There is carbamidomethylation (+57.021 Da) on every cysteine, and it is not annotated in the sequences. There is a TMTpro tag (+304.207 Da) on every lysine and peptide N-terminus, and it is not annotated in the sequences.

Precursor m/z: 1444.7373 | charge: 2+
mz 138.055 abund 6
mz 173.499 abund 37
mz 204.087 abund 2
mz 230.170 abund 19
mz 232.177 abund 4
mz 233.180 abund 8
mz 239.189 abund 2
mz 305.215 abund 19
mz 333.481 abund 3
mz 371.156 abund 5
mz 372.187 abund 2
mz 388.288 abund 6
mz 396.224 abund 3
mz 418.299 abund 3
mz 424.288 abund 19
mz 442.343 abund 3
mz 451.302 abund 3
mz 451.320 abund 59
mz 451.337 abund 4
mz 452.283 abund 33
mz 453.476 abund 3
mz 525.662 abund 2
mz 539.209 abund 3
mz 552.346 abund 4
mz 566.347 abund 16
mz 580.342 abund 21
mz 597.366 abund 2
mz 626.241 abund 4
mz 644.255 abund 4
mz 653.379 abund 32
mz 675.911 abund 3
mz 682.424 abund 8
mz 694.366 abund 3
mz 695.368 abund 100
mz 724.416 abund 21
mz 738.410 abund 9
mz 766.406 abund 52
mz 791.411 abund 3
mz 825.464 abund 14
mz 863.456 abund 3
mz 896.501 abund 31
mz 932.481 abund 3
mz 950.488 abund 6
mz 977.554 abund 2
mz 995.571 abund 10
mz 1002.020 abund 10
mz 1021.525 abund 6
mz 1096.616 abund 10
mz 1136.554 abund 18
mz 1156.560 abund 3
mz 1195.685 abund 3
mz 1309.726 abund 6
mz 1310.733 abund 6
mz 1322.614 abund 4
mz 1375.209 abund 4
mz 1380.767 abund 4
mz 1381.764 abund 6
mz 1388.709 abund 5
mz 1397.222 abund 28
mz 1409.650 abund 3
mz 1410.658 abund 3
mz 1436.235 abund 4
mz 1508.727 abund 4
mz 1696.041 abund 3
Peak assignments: 305.215 -> cleaved tag, 371.156 -> int. DAPS, 424.288 -> a1, 451.320 -> y1, 452.283 -> b1, 552.346 -> a2, 566.347 -> y2, 580.342 -> b2, 653.379 -> y3, 695.368 -> b3, 724.416 -> y4, 738.410 -> a4, 766.406 -> b4, 825.464 -> y5, 863.456 -> b5, 896.501 -> y6, 932.481 -> b6-H2O, 950.488 -> b6, 977.554 -> y7-H2O, 995.571 -> y7, 1021.525 -> b7, 1096.616 -> y8, 1136.554 -> b8, 1195.685 -> y9, 1309.726 -> y11, 1310.733 -> y11 isotope, 1322.614 -> b10, 1380.767 -> y12, 1381.764 -> y12 isotope, 1409.650 -> b11, 1410.658 -> b11 isotope, 1436.235 -> p-NH3++, 1508.727 -> b12
Top hit: FQDAPSADGESVAGGVTVATASDK, 0.99
Mods: only the fixed ones | Theoretical neutral mass: 2887.4696 Da | Intensity explained: 74% | Bonds covered: 21 of 23 | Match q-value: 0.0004 | Protein match: Calpastatin (Cast, P27321) | Observed mass: 2887.460 Da | Order taken from the database: G9-E10

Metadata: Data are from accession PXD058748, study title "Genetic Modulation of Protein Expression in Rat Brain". Species: Rattus norvegicus. The sample: material: whole brain. Protease for the digest: trypsin. Note that the data were acquired on Orbitrap Fusion with HCD fragmentation.